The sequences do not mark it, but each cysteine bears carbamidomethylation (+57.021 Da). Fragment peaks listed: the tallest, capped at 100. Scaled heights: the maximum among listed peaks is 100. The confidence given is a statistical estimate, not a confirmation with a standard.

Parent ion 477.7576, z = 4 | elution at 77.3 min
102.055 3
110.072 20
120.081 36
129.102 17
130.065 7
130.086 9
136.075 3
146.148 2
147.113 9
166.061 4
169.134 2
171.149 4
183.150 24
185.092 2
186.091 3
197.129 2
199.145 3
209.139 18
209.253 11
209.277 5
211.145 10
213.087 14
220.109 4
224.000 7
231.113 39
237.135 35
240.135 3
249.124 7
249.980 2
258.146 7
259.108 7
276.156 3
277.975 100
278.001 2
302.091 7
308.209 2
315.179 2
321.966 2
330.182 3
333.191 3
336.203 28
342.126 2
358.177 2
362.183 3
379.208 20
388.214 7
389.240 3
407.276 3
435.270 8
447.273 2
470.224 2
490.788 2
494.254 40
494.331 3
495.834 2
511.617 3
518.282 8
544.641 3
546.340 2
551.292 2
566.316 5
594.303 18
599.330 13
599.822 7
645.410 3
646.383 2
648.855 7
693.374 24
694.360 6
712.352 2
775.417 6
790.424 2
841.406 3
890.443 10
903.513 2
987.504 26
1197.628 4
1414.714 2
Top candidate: EFVVHVPLPDEKEIEK
Est. probability: 0.99
Runners-up: none in contention
Precursor mass error: -1.4 ppm
Matched intensity: 65%
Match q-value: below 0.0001
Measured neutral mass: 1907.001 Da
Order not shown by the fragments: E1-F2, V4-H5, P7-L8
Peak assignments: 147.113 (y1 +K) | 276.156 (y2 +E) | 389.240 (y3 +I) | 518.282 (y4 +E) | 646.383 (y5 +K) | 775.417 (y6 +E) | 388.214 (y6^2) | 890.443 (y7 +D) | 987.504 (y8 +P) | 494.254 (y8^2) | 1197.628 (y10 +PL) | 599.330 (y10^2) | 648.855 (y11^2 +V) | 511.617 (y13^3 +VH) | 544.641 (y14^3 +V) | 129.102 (y1-18) | 130.086 (y1-17) | 258.146 (y2-18) | 315.179 (y5-17^2) | 379.208 (y6-18^2) | 259.108 (b2-18) | 358.177 (b3-18) | 594.303 (b5-18) | 693.374 (b6-18) | 790.424 (b7-18) | 903.513 (b8-18) | 102.055 (a1) | 249.124 (a2) | 169.134 (VP-28 internal) | 171.149 (VV-28 internal) | 183.150 (PL-28 internal) | 185.092 (PD-28 internal) | 197.129 (VP internal) | 199.145 (VV internal) | 209.139 (VH-28 internal) | 211.145 (PL internal) | 213.087 (PD internal) | 237.135 (VH internal) | 336.203 (VVH internal) | 435.270 (VVHV internal) | 447.273 (HVPL internal) | 470.224 (PDEK internal) | 712.352 (PDEKEI internal) | 110.072 (imm(H)) | 120.081 (imm(F))

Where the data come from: Sample from Arabidopsis thaliana. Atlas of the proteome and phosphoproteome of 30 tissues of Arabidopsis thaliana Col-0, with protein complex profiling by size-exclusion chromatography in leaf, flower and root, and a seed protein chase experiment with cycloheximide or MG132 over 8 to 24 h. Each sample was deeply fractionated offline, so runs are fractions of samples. Experimental condition: strain: Columbia-0; genotype: wild type. Digested with trypsin. The measurements used Q Exactive HF as the mass spectrometer and HCD for fragmentation.